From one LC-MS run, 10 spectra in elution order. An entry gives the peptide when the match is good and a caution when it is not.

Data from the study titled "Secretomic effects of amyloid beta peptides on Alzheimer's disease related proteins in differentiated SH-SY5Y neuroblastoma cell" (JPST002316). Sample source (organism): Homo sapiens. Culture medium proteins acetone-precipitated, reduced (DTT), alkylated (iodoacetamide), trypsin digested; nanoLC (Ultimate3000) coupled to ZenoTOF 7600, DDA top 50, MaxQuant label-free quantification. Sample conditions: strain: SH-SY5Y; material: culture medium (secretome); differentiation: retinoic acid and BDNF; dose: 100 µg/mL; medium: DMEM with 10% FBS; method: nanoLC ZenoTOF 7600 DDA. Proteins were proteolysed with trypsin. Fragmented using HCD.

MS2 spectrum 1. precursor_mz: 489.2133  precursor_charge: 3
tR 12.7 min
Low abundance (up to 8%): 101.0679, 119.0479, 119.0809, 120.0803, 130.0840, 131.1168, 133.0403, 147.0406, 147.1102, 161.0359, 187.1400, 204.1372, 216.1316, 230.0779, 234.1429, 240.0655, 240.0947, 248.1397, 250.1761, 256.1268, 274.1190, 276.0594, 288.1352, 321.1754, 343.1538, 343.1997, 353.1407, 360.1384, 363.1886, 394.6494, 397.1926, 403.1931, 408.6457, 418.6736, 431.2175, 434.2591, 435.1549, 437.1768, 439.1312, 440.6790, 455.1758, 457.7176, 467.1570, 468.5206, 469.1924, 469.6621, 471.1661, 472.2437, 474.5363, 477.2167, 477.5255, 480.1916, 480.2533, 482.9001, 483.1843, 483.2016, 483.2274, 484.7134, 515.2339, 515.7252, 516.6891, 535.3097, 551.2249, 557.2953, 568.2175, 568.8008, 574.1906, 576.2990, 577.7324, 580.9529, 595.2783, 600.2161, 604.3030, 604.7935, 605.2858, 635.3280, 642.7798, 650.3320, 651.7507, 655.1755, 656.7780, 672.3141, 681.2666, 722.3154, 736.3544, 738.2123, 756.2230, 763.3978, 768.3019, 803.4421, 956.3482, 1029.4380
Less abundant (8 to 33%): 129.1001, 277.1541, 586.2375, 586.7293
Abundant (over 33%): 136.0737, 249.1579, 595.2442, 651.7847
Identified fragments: 129.1001 y1-H2O; 130.0840 y1-NH3; 136.0737 Imm-Y; 147.1102 y1; 216.1316 y2-H2O; 234.1429 y2; 249.1579 a2; 274.1190 IC[+57.0215] internal; 277.1541 b2; 321.1754 y3; 434.2591 y4; 437.1768 b3; 483.2016 parent-H2O³⁺; 515.2339 y9²⁺; 535.3097 y5; 574.1906 b4; 586.2375 y10-H2O²⁺; 586.7293 y10-NH3²⁺; 595.2442 y10²⁺; 642.7798 y11-H2O²⁺; 650.3320 y6; 651.7847 y11²⁺; 1029.4380 y9
Plausible peptides:
#1 YIC[+57.0215]DNQDTISSK with a sodium ion in place of a proton (+21.982 Da) (unlocalised) 90%

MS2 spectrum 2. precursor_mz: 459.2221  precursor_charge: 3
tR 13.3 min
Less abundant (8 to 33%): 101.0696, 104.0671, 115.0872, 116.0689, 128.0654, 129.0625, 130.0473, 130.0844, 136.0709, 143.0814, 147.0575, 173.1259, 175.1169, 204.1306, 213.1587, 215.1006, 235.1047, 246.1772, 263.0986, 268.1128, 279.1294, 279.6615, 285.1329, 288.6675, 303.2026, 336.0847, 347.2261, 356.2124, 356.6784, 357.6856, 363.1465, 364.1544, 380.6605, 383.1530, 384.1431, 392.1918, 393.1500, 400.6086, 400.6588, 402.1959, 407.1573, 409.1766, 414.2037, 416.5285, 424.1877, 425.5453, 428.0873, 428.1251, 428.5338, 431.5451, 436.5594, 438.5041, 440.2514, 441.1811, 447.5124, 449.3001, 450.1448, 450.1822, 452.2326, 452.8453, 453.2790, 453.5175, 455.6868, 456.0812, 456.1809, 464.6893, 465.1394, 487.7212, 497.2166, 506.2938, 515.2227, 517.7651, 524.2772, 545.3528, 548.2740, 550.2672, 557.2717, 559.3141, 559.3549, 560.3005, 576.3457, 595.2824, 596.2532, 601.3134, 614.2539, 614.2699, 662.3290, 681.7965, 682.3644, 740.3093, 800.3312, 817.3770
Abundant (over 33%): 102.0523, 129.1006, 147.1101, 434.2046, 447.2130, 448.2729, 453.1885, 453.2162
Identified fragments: 101.0696 Imm-Q; 129.1006 y1-H2O; 130.0844 y1-NH3; 147.1101 y1; 235.1047 a2; 246.1772 y2; 263.0986 b2; 279.6615 y5-H2O²⁺; 288.6675 y5²⁺; 347.2261 y3; 400.6588 b6²⁺; 448.2729 y4; 453.2162 parent-H2O³⁺; 455.6868 b7-H2O²⁺; 456.1809 b7-NH3²⁺; 464.6893 b7²⁺; 515.2227 b8²⁺; 548.2740 y9-H2O²⁺; 557.2717 y9²⁺; 559.3141 y5-NH3; 576.3457 y5; 596.2532 b5-H2O; 614.2539 b5; 800.3312 b6
Plausible peptides:
#1 DFHVDE[+57.0215]QTTVK 30%
#2 DFH[+57.0215]VDEQTTVK 10%
#3 DFHVD[+57.0215]EQTTVK 5%

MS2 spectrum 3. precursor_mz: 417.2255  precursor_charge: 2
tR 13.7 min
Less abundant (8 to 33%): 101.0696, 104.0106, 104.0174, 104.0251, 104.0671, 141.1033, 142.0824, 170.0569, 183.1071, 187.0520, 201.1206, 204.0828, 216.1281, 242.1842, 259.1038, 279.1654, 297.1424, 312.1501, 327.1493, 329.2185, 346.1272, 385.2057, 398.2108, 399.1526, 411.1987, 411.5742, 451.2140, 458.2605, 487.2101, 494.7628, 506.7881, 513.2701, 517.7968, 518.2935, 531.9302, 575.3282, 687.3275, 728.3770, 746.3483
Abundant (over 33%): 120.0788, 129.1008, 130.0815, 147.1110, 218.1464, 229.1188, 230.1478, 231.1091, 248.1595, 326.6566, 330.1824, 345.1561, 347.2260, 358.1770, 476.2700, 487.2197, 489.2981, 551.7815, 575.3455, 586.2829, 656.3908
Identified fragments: 120.0788 Imm-F; 129.1008 y1-H2O; 147.1110 y1; 230.1478 y2-H2O; 231.1091 a2; 248.1595 y2; 259.1038 b2; 279.1654 y5-H2O²⁺; 329.2185 y3-H2O; 330.1824 a3; 347.2260 y3; 358.1770 b3; 458.2605 y4-H2O; 476.2700 y4; 487.2197 b4; 575.3455 y5; 586.2829 b5; 687.3275 b6
Plausible peptides:
#1 FE[-18.0106]VEVTK 85%
PTMs: dehydration on E2

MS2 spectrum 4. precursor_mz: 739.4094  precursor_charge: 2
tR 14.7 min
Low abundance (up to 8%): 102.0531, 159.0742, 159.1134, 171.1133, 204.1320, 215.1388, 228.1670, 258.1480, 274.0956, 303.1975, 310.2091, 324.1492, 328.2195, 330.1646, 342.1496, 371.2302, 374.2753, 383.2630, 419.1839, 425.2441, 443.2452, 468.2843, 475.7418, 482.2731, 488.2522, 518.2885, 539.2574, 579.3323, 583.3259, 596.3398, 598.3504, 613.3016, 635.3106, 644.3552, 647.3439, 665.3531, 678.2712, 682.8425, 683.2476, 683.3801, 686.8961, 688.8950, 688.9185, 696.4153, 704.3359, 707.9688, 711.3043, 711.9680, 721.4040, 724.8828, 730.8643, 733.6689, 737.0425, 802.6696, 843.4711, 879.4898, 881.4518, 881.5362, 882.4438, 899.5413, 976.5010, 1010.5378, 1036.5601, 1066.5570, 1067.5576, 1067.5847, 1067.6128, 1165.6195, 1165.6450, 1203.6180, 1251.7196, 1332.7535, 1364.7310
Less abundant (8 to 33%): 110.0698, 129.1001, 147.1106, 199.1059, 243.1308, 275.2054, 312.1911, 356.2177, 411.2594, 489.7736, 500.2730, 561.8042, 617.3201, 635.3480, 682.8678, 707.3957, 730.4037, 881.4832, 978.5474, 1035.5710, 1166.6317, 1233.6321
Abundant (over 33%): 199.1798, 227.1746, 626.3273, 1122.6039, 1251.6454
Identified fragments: 147.1106 y1; 199.1798 a2; 227.1746 b2; 275.2054 y2; 328.2195 a3; 330.1646 LES internal; 356.2177 b3; 374.2753 y3; 425.2441 b4-H2O; 443.2452 b4; 489.7736 y8²⁺; 500.2730 b5; 518.2885 y9²⁺; 561.8042 y10²⁺; 617.3201 y11-H2O²⁺; 626.3273 y11²⁺; 635.3480 y5; 682.8678 y12²⁺; 730.4037 parent-H2O²⁺; 843.4711 b8; 881.4832 y7; 978.5474 y8; 1035.5710 y9; 1122.6039 y10; 1203.6180 b11; 1233.6321 y11-H2O; 1251.6454 y11; 1364.7310 y12
Plausible peptides:
#1 ILESGPFVSC[+71.0371]VKK 75%

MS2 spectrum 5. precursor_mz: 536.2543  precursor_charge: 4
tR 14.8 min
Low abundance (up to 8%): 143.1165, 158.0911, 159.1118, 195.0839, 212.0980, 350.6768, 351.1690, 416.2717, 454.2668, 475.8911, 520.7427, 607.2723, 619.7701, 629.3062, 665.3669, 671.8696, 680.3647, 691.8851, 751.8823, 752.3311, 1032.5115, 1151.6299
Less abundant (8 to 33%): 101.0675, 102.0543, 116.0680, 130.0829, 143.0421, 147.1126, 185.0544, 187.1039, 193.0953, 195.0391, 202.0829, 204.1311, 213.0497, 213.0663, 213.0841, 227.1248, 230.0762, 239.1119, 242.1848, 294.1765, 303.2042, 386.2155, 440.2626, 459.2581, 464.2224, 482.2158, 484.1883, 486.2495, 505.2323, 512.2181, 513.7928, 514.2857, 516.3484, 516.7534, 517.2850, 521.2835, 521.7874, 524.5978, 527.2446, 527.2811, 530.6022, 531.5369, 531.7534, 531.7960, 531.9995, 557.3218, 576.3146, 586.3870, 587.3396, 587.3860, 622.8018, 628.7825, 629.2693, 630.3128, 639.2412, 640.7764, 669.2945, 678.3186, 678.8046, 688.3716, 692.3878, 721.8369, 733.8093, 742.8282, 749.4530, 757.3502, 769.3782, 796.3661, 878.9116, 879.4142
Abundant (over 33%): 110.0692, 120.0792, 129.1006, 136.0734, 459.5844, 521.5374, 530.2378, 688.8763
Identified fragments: 102.0543 Imm-E; 110.0692 Imm-H; 120.0792 Imm-F; 147.1126 y1; 204.1311 y2; 239.1119 b2; 303.2042 y3; 350.6768 b7²⁺; 440.2626 y4; 505.2323 y15³⁺; 512.2181 b5-H2O; 520.7427 y10²⁺; 530.2378 b5; 531.7534 parent-H2O⁴⁺; 531.9995 parent-NH3⁴⁺; 587.3396 y5; 619.7701 y12-H2O²⁺; 628.7825 y12²⁺; 629.3062 b6; 678.3186 y13²⁺; 721.8369 y14²⁺; 733.8093 b15-H2O²⁺; 742.8282 b15²⁺; 757.3502 y15²⁺; 878.9116 y18²⁺; 879.4142 y18²⁺ isotope
Plausible peptides:
#1 HTFSGVASVESSSGEAFHVGK with a sodium ion in place of a proton (+21.982 Da); the site is not settled 90%

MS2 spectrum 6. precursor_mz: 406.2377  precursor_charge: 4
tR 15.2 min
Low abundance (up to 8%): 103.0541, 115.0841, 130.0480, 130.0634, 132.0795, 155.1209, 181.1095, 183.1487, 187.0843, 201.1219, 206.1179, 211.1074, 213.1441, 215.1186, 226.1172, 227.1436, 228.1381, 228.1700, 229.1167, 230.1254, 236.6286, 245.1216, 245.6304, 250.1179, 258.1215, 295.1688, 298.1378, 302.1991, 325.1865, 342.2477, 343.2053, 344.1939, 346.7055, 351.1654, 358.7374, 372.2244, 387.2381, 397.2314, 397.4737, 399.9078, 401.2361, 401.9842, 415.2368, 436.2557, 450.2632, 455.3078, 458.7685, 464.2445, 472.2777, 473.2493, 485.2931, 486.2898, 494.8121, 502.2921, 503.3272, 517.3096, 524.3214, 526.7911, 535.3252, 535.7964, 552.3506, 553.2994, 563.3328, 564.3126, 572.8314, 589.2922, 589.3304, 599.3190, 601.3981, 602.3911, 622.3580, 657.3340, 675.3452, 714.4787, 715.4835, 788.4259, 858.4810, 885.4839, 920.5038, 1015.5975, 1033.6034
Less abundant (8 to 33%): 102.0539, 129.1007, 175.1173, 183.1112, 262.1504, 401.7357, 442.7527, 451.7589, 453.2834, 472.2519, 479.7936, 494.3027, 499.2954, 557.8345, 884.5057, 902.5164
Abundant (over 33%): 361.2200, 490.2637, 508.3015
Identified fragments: 102.0539 Imm-E; 175.1173 y1; 201.1219 VE-CO internal; 211.1074 VE-H2O internal; 226.1172 PQ internal; 227.1436 b4²⁺; 228.1700 b2; 229.1167 VE internal; 236.6286 y4-H2O²⁺; 245.1216 y2-NH3; 245.6304 y4²⁺; 262.1504 y2; 295.1688 y5²⁺; 325.1865 VPQ internal; 343.2053 y3-H2O; 344.1939 y3-NH3; 361.2200 y3; 401.2361 b8-H2O²⁺; 401.7357 parent-H2O⁴⁺; 401.9842 parent-NH3⁴⁺; 436.2557 b4-NH3; 451.7589 b9-H2O²⁺; 453.2834 b4; 472.2519 y4-H2O; 490.2637 y4; 508.3015 b10-H2O²⁺; 517.3096 b10²⁺; 526.7911 y10-H2O²⁺; 535.3252 b5-NH3; 535.7964 y10²⁺; 552.3506 b5; 557.8345 b11-H2O²⁺; 589.3304 y5; 622.3580 b6-NH3; 902.5164 b9-H2O; 920.5038 b9; 1015.5975 b10-H2O; 1033.6034 b10
Plausible peptides:
#1 KVPQVST[-18.0106]PTLVEVSR 40%
#2 KVPQVSTPT[-18.0106]LVEVSR 40%
#3 KVPQVS[-18.0106]TPTLVEVSR 10%

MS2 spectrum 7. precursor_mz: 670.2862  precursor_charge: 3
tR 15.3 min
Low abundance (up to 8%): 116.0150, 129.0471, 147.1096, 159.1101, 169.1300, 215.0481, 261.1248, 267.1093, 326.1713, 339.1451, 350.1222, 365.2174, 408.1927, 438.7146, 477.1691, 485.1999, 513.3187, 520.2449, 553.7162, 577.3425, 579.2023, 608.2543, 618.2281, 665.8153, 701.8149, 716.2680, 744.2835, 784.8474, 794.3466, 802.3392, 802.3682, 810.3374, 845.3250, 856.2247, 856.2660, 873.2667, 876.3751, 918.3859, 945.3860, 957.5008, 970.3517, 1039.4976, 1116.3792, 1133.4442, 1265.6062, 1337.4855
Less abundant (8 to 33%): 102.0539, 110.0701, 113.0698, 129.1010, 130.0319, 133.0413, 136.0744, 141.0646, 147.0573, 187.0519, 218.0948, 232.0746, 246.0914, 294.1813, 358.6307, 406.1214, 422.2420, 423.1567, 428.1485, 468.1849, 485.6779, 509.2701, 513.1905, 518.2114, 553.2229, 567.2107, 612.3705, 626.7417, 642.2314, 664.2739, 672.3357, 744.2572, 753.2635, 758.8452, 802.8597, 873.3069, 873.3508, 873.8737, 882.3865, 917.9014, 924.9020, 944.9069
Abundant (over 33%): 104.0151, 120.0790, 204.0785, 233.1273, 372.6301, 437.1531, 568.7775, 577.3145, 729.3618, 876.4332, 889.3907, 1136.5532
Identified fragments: 102.0539 Imm-E; 110.0701 Imm-H; 120.0790 Imm-F; 129.1010 y1-H2O; 133.0413 a1; 136.0744 Imm-Y; 204.0785 a2; 218.0948 AC[+71.0371]-CO internal; 232.0746 b2; 233.1273 PY-CO internal; 246.0914 AC[+71.0371] internal; 261.1248 PY internal; 267.1093 HE internal; 294.1813 y2; 365.2174 y3; 372.6301 b6²⁺; 406.1214 b3; 408.1927 PYF internal; 422.2420 y4; 428.1485 b7-H2O²⁺; 437.1531 b7²⁺; 438.7146 y8²⁺; 468.1849 SNHE internal; 477.1691 b8-NH3²⁺; 485.6779 b8²⁺; 509.2701 y5; 513.1905 C[+71.0371]SNH internal; 520.2449 y9²⁺; 567.2107 b9²⁺; 568.7775 y10²⁺; 664.2739 parent-H2O³⁺; 672.3357 y6; 701.8149 y12²⁺; 729.3618 y7; 744.2572 b6; 758.8452 y13²⁺; 802.3682 y14²⁺; 856.2660 b7-NH3; 873.3069 b7; 876.4332 y8; 889.3907 y15²⁺; 924.9020 y16²⁺; 970.3517 b8; 1039.4976 y9; 1116.3792 b9-NH3; 1136.5532 y10; 1265.6062 y11; 1337.4855 b11
Plausible peptides:
#1 C[+57.0215]AC[+71.0371]SNHEPYFGYSGAFK 90%
PTMs: carbamidomethylation on C1 and propionamide on C3

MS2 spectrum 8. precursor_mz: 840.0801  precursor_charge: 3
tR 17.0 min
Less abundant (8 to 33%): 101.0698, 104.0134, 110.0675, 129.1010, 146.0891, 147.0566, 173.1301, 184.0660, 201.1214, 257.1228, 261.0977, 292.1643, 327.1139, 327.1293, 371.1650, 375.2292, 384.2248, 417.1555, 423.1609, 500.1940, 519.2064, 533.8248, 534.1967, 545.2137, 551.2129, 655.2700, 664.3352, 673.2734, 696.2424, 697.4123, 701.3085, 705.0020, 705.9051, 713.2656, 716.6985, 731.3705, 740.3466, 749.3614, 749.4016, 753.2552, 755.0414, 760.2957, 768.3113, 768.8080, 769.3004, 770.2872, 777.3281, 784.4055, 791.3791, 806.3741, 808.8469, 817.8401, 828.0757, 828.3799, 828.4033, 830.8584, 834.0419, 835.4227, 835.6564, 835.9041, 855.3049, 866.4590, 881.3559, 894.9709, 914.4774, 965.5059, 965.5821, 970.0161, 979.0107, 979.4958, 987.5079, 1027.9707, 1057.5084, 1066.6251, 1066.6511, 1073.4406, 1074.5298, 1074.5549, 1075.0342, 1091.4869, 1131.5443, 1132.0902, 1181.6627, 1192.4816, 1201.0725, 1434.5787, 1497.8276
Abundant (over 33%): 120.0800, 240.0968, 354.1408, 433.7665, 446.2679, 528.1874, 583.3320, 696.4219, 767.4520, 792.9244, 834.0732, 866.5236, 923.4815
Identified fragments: 101.0698 a1; 120.0800 Imm-F; 173.1301 TV-CO internal; 201.1214 TV internal; 240.0968 b2-NH3; 257.1228 b2; 292.1643 y5²⁺; 354.1408 b3-NH3; 371.1650 b3; 375.2292 y3; 384.2248 y7²⁺; 417.1555 QNC[+71.0371] internal; 433.7665 y8²⁺; 446.2679 y4; 528.1874 b4-NH3; 533.8248 y10²⁺; 545.2137 b4; 583.3320 y5; 655.2700 b5-H2O; 673.2734 b5; 696.4219 y6; 713.2656 b6-NH3; 749.4016 y14²⁺; 767.4520 y7; 769.3004 b7-H2O; 770.2872 b7-NH3; 784.4055 y15-NH3²⁺; 792.9244 y15²⁺; 834.0732 parent-H2O³⁺; 866.4590 y16²⁺; 866.5236 y8; 894.9709 y17²⁺; 914.4774 y18-H2O²⁺; 923.4815 y18²⁺; 965.5821 y9; 979.0107 y19-NH3²⁺; 987.5079 y19²⁺; 1027.9707 b19-H2O²⁺; 1066.6251 y10; 1074.5298 y20²⁺; 1075.0342 y20²⁺ isotope; 1131.5443 y21²⁺; 1181.6627 y11; 1192.4816 b11-NH3; 1434.5787 b13-H2O; 1497.8276 y14
Plausible peptides:
#1 QQNC[+71.0371]QGGFSSTQDTVVALHALSR 90%
PTMs: propionamide on C4

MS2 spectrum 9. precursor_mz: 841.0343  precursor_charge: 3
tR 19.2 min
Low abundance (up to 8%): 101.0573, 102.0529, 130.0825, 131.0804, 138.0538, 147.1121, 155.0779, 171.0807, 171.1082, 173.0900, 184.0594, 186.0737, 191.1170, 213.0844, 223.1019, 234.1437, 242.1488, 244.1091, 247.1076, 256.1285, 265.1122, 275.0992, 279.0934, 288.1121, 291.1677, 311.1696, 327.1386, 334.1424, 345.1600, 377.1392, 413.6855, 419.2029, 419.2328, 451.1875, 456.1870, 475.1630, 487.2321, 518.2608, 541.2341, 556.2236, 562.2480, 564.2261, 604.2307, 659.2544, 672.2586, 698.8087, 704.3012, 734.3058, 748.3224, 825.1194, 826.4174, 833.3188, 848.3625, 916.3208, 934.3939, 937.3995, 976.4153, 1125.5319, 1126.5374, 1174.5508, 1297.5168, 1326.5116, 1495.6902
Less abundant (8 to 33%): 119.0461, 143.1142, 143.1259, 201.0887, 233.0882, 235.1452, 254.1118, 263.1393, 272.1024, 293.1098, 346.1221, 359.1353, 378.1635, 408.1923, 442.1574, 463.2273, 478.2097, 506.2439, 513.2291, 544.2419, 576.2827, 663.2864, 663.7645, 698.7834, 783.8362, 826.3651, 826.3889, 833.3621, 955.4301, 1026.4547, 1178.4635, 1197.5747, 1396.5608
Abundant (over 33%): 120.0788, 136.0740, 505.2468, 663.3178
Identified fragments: 120.0788 Imm-F; 136.0740 Imm-Y; 147.1121 y1; 201.0887 AE internal; 234.1437 y2; 235.1452 a2; 242.1488 AVA internal; 256.1285 SAP internal; 263.1393 b2; 378.1635 b3; 408.1923 y3; 413.6855 y7²⁺; 478.2097 y8²⁺; 487.2321 y4-H2O; 505.2468 y4; 541.2341 b4; 576.2827 y5; 663.3178 y6; 704.3012 b5; 826.3651 y7; 833.3188 b6; 934.3939 b7; 937.3995 y8-H2O; 955.4301 y8; 1026.4547 y9; 1125.5319 y10; 1126.5374 y10 isotope; 1178.4635 b9; 1396.5608 b11
Plausible peptides:
#1 VYDYYETDEFAVAEYSAPC[+71.0371]SK 90%
PTMs: propionamide on C19

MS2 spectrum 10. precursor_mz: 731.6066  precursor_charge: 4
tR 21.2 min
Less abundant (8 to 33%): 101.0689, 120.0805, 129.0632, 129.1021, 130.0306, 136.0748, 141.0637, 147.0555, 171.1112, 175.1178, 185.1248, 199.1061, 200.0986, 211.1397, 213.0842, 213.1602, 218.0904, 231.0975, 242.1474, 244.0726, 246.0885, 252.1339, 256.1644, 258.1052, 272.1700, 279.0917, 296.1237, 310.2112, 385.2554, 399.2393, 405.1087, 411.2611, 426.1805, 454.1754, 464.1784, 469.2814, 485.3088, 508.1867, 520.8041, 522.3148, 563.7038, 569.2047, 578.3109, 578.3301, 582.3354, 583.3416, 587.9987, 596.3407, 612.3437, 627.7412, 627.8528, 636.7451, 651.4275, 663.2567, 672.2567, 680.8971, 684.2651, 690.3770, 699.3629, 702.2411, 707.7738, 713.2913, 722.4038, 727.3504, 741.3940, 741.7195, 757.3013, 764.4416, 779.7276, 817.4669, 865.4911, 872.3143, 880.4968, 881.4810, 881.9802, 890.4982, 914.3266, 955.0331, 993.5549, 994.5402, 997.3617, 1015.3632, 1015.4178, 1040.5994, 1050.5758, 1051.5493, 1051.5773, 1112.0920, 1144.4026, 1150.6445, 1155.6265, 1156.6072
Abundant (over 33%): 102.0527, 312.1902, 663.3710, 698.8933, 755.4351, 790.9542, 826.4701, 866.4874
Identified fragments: no assignments
Plausible peptides: no peptide assigned